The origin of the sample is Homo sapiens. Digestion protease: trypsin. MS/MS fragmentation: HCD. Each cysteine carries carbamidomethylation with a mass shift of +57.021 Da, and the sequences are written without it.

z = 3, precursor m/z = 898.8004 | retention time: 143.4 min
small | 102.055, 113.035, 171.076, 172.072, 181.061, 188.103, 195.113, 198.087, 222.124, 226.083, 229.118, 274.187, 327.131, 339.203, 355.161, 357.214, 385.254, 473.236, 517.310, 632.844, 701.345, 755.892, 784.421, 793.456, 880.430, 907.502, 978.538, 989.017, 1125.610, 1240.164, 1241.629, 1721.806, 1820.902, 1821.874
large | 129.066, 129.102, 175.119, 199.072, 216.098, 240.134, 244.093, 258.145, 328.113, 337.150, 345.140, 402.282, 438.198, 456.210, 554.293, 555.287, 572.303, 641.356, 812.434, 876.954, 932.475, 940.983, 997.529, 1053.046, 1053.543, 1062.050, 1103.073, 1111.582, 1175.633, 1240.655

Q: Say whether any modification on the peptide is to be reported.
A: The answer is no.

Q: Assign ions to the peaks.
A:
- 175.119: y1
- 274.187: y2
- 402.282: y3
- 517.310: y4
- 793.456: y6
- 907.502: y7
- 978.538: y8
- 1125.610: y9
- 641.356: y10²⁺
- 755.892: y12²⁺
- 812.434: y13²⁺
- 876.954: y14²⁺
- 940.983: y15²⁺
- 997.529: y16²⁺
- 1062.050: y17²⁺
- 1111.582: y18²⁺
- 1175.633: y19²⁺
- 216.098: b2
- 345.140: b3
- 473.236: b4
- 572.303: b5
- 701.345: b6
- 385.254: y3-NH3
- 632.844: y10-NH3²⁺
- 932.475: y15-NH3²⁺
- 989.017: y16-NH3²⁺
- 1053.046: y17-H2O²⁺
- 1053.543: y17-NH3²⁺
- 1103.073: y18-NH3²⁺
- 198.087: b2-H2O
- 199.072: b2-NH3
- 327.131: b3-H2O
- 328.113: b3-NH3
- 456.210: b4-NH3
- 554.293: b5-H2O
- 188.103: a2
- 226.083: int NE-H2O
- 229.118: int VE
- 240.134: int EK-H2O
- 244.093: int NE
- 258.145: int EK
- 339.203: int EKV-H2O
- 357.214: int EKV
- 102.055: imm(E)

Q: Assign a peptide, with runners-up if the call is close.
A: {"TNEKVELQELNDRFANYIDKVR": 0.99}

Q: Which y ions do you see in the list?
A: y1, y2, y3, y4, y6, y7, y8, y9, y10, y12, y13, y14, y15, y16, y17, y18 and y19.

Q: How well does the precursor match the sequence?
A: Compared with the calculated m/z (898.7997), the error amounts to +0.8 ppm.

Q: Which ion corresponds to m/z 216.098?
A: The m/z 216.098 peak is b2, meaning the first 2 residues (TN), charge 1+.

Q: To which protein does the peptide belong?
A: Vimentin (VIM, P08670), residues 101 to 122.